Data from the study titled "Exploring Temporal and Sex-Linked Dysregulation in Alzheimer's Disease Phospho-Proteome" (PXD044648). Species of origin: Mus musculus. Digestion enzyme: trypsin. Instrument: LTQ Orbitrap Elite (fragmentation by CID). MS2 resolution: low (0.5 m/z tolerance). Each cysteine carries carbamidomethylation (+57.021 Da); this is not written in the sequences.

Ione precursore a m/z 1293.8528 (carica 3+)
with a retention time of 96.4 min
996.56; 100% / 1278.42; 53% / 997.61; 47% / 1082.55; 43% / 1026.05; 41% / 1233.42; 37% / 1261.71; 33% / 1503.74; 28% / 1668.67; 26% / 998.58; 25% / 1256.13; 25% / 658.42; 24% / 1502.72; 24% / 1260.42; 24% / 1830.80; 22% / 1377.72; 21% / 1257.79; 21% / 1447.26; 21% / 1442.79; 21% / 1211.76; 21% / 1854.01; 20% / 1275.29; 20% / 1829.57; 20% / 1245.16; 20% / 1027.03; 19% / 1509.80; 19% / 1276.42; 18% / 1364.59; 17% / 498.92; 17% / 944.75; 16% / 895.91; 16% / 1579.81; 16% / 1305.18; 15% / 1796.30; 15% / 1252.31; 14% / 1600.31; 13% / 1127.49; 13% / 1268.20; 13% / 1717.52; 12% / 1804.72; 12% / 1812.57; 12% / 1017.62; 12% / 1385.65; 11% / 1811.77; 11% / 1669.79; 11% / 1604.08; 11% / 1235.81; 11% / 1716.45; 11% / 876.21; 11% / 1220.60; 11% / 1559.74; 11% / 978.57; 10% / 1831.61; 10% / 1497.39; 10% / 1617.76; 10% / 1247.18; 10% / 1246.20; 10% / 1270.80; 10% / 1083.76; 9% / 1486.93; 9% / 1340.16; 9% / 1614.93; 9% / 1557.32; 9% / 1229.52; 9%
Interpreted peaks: 498.92 = y9^2+, 658.42 = y6, 944.75 = y16^2+, 978.57 = y9-H2O, 996.56 = y9, 997.61 = y9 M+1, 1026.05 = y17^2+, 1082.55 = y18^2+, 1127.49 = y10, 1247.18 = y21^2+, 1385.65 = y12, 1442.79 = b24^2+, 1804.72 = b32-H3PO4^2+, 1829.57 = b16, 1830.80 = y15, 1831.61 = y15 M+1
Hits:
* DNPAFS[Phospho]MLNDSDDDVIYGS[Phospho]DYEEMPLQNGQAIR: 0.25
* DNPAFSMLNDS[Phospho]DDDVIYGS[Phospho]DYEEMPLQNGQAIR: 0.25
* DNPAFSMLNDS[Phospho]DDDVIYGSDY[Phospho]EEMPLQNGQAIR: 0.15
* DNPAFS[Phospho]MLNDSDDDVIYGSDY[Phospho]EEMPLQNGQAIR: 0.15
Localization is not certain.
Observed mass: 3878.537 Da